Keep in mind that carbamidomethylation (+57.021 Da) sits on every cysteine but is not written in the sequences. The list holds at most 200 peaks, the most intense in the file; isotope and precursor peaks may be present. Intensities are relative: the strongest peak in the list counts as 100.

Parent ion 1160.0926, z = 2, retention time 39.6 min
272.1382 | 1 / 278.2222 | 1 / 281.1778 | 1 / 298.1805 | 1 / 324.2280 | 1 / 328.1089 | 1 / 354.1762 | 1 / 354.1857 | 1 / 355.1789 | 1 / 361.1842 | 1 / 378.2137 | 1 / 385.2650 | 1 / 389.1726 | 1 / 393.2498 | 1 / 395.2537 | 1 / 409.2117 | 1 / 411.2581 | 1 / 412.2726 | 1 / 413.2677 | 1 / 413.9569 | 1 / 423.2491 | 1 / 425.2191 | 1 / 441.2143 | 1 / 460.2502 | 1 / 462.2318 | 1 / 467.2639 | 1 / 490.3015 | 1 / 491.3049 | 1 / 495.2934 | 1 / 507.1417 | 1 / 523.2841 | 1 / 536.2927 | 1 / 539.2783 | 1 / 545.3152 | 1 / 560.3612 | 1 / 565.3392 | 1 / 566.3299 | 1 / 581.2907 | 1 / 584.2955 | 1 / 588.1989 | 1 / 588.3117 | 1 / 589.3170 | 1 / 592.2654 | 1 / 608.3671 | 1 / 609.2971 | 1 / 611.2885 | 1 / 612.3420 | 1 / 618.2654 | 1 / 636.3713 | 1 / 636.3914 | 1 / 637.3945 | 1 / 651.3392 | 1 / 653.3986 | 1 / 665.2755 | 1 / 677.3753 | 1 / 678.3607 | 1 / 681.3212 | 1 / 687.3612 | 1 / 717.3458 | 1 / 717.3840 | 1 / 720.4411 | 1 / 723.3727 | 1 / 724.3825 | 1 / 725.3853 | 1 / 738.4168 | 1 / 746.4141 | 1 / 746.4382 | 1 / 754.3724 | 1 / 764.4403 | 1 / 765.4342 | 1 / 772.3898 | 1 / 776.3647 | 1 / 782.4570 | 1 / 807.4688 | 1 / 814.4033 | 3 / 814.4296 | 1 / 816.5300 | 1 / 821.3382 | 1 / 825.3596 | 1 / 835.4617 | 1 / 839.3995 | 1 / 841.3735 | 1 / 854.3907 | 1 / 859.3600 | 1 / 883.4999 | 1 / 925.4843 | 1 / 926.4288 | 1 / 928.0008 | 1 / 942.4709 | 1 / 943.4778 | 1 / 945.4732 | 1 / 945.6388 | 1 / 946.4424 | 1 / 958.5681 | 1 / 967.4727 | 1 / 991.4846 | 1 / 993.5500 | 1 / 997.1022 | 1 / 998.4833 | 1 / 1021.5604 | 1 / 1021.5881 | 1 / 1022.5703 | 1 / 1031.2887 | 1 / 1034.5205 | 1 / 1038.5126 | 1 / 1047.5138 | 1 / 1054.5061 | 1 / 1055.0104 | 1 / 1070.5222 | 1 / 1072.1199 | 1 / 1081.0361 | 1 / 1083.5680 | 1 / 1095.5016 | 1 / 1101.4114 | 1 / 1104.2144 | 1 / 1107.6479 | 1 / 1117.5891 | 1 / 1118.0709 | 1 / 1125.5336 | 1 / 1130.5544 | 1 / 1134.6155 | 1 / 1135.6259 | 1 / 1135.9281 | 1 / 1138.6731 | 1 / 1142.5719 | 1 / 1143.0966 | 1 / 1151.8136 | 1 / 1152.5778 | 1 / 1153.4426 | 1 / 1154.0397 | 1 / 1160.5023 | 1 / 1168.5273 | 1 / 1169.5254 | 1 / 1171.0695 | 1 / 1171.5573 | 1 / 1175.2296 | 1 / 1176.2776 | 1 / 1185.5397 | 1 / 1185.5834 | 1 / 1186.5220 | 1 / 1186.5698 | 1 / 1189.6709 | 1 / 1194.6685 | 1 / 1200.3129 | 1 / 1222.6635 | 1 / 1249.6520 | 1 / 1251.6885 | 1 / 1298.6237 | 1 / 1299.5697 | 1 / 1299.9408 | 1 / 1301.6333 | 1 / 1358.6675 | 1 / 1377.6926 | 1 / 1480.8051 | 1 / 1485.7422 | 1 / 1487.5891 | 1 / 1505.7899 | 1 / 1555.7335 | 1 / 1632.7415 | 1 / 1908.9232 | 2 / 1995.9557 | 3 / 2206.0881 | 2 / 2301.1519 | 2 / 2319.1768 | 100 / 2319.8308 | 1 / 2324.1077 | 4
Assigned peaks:
2319.18	parent+
814.40	y7+
1995.96	y18+
1908.92	y17+
2206.09	y20+
764.44	b8+
998.48	y18++
361.18	y3+
411.26	b4+
1070.52	y9+
636.37	b7+
460.25	y4+
835.46	b9+
588.31	y5+
1055.01	y19++
1298.62	y11+
1021.56	b10+
393.25	b4-H2O+
1249.65	b12+
946.44	y17-NH3++
1185.54	y10+
324.23	b3+
1505.79	b14+
565.34	b6+
807.47	a9+
746.41	b8-H2O+
993.55	a10+
490.30	b5-H2O+
1022.57	b10+ iso1
942.47	y8+
717.35	y6+
1555.73	y13+
1169.53	y10-NH3+ iso1
943.48	y8+ iso1
1168.53	y10-NH3+
Peptide candidates:
#1 LPLSPGAQAWLDQQPEQVEGR | fairly confident, 90%
Formula: C102H159N29O33; Share of listed intensity explained: 84%; Cleavages seen: 17 of 20; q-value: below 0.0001; Residues whose order the peaks leave open: P5-G6, E19-R21

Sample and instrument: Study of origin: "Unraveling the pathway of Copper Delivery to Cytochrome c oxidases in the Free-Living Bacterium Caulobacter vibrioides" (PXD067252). Sample source (organism): Caulobacter vibrioides NA1000. The sample: strain: NA1000; material: whole cells. Proteins were cut into peptides with trypsin. The data come from timsTOF Pro.